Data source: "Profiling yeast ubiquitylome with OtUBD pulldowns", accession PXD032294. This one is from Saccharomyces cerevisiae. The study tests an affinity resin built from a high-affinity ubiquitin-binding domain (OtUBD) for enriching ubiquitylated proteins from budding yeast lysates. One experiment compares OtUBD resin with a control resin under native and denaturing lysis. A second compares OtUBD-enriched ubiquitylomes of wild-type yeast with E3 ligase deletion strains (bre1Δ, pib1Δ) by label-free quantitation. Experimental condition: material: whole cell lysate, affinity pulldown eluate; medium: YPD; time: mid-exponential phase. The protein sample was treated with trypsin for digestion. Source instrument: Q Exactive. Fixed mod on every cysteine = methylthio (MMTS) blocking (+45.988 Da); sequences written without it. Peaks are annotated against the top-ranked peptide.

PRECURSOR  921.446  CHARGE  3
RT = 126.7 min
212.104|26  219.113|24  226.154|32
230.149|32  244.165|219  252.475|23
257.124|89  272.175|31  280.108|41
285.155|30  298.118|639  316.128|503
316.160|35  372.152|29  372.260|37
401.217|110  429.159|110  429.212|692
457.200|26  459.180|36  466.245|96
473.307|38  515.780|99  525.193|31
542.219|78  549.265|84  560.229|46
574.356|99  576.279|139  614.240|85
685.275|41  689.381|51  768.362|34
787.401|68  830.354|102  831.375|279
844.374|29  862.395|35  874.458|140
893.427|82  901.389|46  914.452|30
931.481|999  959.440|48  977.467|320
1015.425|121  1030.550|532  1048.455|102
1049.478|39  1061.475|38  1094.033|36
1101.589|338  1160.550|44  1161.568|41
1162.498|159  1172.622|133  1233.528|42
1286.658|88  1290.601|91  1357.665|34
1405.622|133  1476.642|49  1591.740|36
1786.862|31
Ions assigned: y2 (244.165) | y3 (372.260) | y4 (473.307) | y5 (574.356) | y6 (689.381) | y8 (874.458) | y9 (931.481) | y9++ (466.245) | y10 (1030.550) | y10++ (515.780) | y11 (1101.589) | y12 (1172.622) | y13 (1286.658) | y18++ (893.427) | y22++ (1094.033) | b2 (316.128) | b3 (429.212) | b4 (576.279) | b8 (977.467) | b11 (1290.601) | b12 (1405.622) | b15++ (831.375) | y2-H2O (226.154) | y9-NH3 (914.452) | b2-H2O (298.118) | a3 (401.217) | internal KT (230.149) | internal ANA (257.124) | internal AVGG (285.155) | internal DANA (372.152) | internal PTDD (429.159) | internal PTDDAN (614.240)
Peptide: [Acetyl]-SWLFGDKTPTDDANAAVGGQDTTKPK
Confidence in the match: 0.99
Modifications: acetylation on the N-terminus | Monoisotopic mass: 2761.3195 Da | Matched intensity: 80% | Cleavages seen: 17 of 25 | Measured neutral mass: 2761.316 Da | Residues whose order the peaks leave open: S1-W2, G5-T8, P9-D11, G19-Q20, P25-K26